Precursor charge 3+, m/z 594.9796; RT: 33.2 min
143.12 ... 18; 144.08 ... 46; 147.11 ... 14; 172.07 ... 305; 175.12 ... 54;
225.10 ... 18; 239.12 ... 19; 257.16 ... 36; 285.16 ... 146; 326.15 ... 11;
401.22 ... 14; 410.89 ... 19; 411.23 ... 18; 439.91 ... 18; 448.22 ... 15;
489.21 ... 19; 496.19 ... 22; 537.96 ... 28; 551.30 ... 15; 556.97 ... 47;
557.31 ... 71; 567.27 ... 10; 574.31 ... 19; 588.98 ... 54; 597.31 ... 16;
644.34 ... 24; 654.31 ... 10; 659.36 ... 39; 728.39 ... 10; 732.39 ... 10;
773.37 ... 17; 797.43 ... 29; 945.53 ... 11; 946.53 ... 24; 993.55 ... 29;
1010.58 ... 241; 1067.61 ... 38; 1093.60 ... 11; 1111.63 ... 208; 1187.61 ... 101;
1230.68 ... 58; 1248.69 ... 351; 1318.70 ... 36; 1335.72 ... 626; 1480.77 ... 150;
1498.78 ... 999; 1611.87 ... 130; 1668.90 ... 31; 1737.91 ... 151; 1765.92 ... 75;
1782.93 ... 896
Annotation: y1 +R (175.12), y3 +PE (401.22), y9 (1010.58), y10 +T (1111.63), y11 +H (1248.69), y12 +S (1335.72), y13 +Y (1498.78), y14 +I (1611.87), y14(3+) (537.96), y15 +G (1668.90), y15(3+) (556.97), b2 +(cam)-GG (172.07), b3 +I (285.16), b4 +Y (448.22), b7 +SHT (773.37), y5-NH3 (597.31), y7-NH3 (797.43), y9-NH3 (993.55), y11-H2O (1230.68), y12-NH3 (1318.70), y12-H2O(2+) (659.36), y13-H2O (1480.77), a2 (144.08), a3 (257.16), prec-H2O(3+) (588.98), prec (1782.93), internal SH (225.10), internal HT (239.12), internal YSHT (489.21)
Ranking:
1) (cam)-GGIYSHTPVSLGRPER, 90%
PTMs: carbamidomethylation on the N-terminus
Monoisotopic mass: 1781.9173 Da
Precursor error: -0.2 ppm
Matched intensity: 87%
Bonds covered: 9 of 15
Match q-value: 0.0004
Source protein: Tubulointerstitial nephritis antigen-like (TINAGL1, Q9GZM7)

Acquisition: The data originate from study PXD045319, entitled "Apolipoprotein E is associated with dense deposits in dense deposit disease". The sample is from Homo sapiens. Sample details: material: laser-microdissected glomeruli (FFPE kidney biopsy); clinical group: dense deposit disease. The protease used was trypsin.